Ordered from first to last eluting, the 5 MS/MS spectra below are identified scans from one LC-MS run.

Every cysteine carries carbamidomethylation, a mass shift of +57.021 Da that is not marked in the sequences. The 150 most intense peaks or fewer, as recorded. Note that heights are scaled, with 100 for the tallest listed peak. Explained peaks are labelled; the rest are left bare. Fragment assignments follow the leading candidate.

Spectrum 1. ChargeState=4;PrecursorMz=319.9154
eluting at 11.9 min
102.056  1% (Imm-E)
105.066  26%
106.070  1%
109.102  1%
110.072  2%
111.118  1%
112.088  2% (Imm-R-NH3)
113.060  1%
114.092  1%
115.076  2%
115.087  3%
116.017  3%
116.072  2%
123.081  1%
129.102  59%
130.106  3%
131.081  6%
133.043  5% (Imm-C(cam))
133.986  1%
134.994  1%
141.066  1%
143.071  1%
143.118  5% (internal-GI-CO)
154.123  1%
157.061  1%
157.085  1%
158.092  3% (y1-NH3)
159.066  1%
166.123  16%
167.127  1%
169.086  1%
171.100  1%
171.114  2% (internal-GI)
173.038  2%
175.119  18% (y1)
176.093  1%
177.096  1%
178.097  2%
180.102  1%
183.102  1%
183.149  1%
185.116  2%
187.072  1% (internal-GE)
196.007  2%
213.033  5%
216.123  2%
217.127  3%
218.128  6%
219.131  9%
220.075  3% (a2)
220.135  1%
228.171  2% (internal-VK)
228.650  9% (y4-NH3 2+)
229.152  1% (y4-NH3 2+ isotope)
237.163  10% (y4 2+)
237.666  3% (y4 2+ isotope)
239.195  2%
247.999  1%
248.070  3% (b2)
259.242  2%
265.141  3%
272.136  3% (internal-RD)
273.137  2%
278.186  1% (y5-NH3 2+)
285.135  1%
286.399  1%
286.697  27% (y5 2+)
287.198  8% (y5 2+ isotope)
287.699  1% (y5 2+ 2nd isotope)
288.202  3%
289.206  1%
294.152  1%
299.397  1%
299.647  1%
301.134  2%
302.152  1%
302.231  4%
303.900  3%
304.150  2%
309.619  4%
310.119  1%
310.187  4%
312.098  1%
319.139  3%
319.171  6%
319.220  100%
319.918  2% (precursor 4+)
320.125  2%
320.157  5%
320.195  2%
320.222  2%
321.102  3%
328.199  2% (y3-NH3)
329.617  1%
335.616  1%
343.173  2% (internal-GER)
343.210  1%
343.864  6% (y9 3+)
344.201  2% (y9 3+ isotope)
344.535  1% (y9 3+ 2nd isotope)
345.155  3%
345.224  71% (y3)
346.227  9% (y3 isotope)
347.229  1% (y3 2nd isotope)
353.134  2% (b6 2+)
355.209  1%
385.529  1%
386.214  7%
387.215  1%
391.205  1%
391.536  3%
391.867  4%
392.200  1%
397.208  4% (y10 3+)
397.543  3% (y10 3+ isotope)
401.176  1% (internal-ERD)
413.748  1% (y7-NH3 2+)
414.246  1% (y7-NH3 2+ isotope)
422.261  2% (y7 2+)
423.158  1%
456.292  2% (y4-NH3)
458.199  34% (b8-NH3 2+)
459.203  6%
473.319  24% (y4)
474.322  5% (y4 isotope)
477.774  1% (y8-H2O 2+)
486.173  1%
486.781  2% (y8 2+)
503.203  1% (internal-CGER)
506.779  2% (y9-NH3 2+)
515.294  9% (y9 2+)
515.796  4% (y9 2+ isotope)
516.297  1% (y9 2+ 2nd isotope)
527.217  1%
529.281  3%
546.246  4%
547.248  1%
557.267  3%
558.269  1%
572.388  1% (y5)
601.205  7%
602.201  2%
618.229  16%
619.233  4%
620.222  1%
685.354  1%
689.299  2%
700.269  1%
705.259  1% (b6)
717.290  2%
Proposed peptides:
1. SCGERDVKGIR (confidence 99%)
Bonds covered: 8 of 10
Protein: Mitogen-activated protein kinase kinase kinase 5 (MAP3K5, Q99683)
Residues: 1004-1014
Precursor neutral mass: 1275.632 Da

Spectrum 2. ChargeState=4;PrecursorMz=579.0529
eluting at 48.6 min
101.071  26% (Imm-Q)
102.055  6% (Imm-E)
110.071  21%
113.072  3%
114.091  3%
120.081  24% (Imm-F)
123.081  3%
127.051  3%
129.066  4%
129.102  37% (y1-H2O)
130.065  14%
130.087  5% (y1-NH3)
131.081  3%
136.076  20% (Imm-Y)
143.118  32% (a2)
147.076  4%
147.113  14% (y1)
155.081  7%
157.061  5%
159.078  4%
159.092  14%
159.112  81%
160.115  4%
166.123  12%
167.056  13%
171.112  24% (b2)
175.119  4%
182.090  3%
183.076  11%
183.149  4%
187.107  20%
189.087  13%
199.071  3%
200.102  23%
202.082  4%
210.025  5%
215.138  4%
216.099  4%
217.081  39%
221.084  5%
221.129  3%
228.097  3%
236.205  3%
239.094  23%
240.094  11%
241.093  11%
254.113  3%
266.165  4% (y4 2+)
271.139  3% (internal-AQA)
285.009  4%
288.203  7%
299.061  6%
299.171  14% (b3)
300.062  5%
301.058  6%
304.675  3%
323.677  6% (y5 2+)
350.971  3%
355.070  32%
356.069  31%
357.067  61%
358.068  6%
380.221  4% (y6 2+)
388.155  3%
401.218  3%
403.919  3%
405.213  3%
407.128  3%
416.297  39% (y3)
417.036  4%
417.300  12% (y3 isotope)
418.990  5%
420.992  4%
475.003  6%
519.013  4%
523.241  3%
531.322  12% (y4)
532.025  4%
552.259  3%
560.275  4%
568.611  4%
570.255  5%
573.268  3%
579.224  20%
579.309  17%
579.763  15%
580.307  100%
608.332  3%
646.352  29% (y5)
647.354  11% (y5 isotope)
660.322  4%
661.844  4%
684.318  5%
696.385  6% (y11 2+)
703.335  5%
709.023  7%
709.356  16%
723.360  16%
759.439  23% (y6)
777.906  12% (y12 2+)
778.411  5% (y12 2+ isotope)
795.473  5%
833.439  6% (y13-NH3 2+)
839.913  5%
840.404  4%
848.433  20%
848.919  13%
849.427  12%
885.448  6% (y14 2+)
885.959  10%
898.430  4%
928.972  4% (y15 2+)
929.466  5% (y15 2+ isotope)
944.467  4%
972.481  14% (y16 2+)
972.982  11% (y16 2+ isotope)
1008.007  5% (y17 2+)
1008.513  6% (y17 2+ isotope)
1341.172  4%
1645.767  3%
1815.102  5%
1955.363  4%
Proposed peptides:
1. VAQASSSQYFRESILN(deam)DIRK (confidence 99%)
Bonds covered: 12 of 19
Protein: Mitogen-activated protein kinase kinase kinase 5 (MAP3K5, Q99683)
Residues: 263-282
Precursor neutral mass: 2312.182 Da

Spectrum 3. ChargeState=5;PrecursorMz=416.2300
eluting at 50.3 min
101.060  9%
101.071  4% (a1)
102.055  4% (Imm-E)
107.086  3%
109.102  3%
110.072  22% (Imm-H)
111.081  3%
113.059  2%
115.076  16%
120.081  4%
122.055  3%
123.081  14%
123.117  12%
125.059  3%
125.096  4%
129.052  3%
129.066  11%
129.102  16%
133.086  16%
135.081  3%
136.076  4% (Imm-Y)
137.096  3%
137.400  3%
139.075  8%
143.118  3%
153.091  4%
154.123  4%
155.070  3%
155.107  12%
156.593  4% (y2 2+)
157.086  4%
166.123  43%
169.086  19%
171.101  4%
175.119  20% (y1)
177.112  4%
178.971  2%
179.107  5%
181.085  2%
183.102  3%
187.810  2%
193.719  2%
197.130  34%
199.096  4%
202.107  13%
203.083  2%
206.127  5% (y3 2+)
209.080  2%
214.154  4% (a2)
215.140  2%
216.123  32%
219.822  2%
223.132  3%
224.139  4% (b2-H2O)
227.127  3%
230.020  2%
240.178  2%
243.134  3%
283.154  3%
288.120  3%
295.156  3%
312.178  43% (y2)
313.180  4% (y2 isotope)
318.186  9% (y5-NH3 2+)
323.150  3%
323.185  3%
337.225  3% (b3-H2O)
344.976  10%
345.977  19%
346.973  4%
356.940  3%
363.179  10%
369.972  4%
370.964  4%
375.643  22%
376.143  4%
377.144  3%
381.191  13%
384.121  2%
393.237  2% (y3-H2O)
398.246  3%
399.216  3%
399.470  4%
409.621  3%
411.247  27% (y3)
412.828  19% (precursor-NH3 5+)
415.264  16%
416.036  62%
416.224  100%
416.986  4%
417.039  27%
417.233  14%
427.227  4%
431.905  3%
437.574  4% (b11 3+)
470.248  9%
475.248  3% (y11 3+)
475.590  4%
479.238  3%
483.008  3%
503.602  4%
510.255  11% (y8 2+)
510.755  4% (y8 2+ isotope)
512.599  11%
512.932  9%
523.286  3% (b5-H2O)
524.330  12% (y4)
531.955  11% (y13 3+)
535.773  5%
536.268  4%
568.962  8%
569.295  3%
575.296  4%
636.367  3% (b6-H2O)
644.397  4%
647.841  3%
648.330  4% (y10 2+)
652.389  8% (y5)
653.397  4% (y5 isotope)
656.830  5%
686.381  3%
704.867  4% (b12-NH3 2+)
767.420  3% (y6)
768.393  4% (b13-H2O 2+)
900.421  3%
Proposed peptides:
1. QILEGLKYLHDN(deam)QIVHR (confidence 95%)
Bonds covered: 10 of 16
Protein: Mitogen-activated protein kinase kinase kinase 5 (MAP3K5, Q99683)
Residues: 786-802
Precursor neutral mass: 2076.114 Da

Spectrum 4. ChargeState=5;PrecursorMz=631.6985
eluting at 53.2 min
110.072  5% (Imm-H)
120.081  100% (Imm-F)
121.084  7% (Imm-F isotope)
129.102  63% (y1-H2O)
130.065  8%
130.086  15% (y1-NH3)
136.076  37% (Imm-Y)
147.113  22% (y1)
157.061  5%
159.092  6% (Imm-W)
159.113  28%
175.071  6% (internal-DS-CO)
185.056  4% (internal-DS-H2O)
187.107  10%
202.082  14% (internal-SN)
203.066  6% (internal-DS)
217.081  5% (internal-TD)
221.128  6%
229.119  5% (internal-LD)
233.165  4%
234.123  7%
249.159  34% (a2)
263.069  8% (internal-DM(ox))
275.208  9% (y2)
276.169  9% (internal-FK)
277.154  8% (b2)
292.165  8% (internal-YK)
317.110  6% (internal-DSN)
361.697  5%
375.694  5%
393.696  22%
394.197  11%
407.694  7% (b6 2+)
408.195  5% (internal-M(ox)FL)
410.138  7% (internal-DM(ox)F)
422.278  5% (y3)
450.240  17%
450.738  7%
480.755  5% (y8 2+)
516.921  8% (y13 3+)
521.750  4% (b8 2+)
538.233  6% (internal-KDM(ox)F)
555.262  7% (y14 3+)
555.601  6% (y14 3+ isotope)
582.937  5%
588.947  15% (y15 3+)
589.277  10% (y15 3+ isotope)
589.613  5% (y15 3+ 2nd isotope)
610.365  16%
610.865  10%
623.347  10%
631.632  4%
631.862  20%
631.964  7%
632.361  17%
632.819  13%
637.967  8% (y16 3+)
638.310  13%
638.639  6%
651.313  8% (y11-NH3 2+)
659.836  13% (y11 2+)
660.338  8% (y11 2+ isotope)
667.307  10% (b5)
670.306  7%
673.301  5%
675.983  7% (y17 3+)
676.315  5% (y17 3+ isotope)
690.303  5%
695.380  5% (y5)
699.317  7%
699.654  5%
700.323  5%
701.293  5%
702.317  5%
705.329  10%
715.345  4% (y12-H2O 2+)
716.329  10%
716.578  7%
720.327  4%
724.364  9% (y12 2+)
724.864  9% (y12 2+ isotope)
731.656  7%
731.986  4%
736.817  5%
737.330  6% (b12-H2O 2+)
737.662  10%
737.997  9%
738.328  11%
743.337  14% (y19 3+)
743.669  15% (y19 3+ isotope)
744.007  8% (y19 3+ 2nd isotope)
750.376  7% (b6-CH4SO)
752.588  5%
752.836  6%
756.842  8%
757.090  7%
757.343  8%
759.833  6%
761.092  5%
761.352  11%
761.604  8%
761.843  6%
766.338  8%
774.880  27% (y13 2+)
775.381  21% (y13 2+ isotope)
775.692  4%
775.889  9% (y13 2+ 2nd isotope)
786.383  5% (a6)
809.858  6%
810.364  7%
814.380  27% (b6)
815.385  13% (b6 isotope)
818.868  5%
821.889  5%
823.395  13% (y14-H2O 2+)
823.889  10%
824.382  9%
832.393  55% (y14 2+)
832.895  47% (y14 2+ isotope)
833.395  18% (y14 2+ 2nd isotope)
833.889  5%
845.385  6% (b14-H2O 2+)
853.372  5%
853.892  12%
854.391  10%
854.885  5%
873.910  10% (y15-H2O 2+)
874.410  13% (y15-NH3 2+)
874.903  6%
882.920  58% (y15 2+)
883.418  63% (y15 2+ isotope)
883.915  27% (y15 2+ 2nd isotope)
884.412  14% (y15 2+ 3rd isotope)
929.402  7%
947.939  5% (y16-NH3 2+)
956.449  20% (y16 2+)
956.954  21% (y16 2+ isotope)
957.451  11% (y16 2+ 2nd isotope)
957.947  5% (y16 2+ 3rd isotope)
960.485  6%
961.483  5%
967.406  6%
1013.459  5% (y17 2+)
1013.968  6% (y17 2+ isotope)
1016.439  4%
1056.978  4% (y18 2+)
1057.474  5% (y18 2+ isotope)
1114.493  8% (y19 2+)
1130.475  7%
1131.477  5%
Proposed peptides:
1. IYKDM(ox)FLDSNFTDTESRDHGASWFKK (confidence 99%)
Bonds covered: 17 of 25
Protein: Mitogen-activated protein kinase kinase kinase 5 (MAP3K5, Q99683)
Residues: 396-421
Precursor neutral mass: 3153.456 Da

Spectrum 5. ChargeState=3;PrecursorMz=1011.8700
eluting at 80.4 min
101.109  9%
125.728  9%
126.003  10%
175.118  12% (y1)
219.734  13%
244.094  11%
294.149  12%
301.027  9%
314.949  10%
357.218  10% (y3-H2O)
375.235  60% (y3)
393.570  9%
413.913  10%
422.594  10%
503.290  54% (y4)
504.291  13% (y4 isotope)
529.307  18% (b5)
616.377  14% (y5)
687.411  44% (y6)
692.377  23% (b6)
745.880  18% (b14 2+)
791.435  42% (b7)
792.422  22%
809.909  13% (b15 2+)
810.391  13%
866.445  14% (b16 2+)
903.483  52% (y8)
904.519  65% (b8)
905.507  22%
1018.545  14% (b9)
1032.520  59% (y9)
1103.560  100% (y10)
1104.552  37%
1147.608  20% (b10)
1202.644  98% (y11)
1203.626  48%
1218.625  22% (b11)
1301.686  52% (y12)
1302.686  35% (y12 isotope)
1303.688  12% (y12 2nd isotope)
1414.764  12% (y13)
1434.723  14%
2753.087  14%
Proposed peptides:
1. RTTVAYVINEASQGQLVVAESEALQSLR selected as M+1 (confidence 85%)
Bonds covered: 19 of 27
Protein: Mitogen-activated protein kinase kinase kinase 5 (MAP3K5, Q99683)
Residues: 90-117
Precursor neutral mass: 3032.588 Da (M+1 peak)

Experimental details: Source organism: Homo sapiens. Recorded for this sample: tag: TAP. Cleavage enzyme: trypsin. The data were collected using HCD fragmentation.